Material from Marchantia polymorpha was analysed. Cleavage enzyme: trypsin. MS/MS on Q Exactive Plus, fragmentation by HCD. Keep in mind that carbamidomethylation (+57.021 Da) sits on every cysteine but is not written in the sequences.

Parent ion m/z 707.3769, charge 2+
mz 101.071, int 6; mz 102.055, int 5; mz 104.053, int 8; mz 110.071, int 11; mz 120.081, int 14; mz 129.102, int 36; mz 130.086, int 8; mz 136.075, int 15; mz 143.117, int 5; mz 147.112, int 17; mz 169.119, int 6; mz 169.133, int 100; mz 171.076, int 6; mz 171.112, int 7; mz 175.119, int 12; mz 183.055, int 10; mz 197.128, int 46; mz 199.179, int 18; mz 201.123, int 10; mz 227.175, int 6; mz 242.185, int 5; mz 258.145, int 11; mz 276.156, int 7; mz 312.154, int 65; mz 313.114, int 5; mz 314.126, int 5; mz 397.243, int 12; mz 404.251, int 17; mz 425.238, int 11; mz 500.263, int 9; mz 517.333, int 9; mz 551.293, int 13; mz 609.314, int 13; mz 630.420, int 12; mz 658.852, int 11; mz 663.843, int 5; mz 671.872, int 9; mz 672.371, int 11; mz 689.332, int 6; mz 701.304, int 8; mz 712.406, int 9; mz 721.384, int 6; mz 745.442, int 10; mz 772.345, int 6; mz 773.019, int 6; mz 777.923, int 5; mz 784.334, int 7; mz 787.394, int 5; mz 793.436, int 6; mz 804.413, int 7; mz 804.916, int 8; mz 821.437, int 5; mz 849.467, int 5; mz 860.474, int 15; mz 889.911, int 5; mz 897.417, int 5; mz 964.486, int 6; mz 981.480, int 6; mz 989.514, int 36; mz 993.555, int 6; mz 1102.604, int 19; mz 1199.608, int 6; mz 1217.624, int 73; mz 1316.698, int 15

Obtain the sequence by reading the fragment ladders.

The 2+ precursor at m/z 707.3769 corresponds to a neutral mass of 1412.739 Da.

y ladder (C-terminus first), start = water + proton (19.018):
y1 147.112: +128.094 = K
y2 276.156: +129.044 = E
y3 404.251: +128.095 = K
y4 517.333: +113.082 = L/I
y5 630.420: +113.087 = L/I
y6 745.442: +115.022 = D
y7 860.474: +115.032 = D
y8 989.514: +129.040 = E
y9 1102.604: +113.090 = L/I
y10 1217.624: +115.020 = D
y11 1316.698: +99.074 = V
Subtracting the last y ion from MH+: 97.05 = P

The b-ion series, read from the N-terminus, with a start of 1.007 (one proton):
b2 197.128: +196.121 = a gap that may be P + V (this step gives no order)
b3 312.154: +115.026 = D
b4 425.238: +113.084 = L/I
b(n) 784.334: +359.096 = a gap of unknown composition
b(n) 897.417: +113.083 = L/I

The sequence assigned to this spectrum is PVDIEDDLLKEK, and its computed mass is 1412.740 Da. These steps cannot tell L from I.

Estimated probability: 0.99
Interpreted peaks:
102.055,imm E
129.102,y1-18
130.086,y1-17
147.112,y1
169.133,a2
197.128,b2
199.179,internal LL-28
227.175,internal LL
242.185,internal LK
258.145,y2-18
276.156,y2
312.154,b3
397.243,a4
404.251,y3
425.238,b4
517.333,y4
609.314,y10^2+
630.420,y5
658.852,y11^2+
745.442,y6
784.334,b7
860.474,y7
897.417,b8
989.514,y8
1102.604,y9
1199.608,y10-18
1217.624,y10
1316.698,y11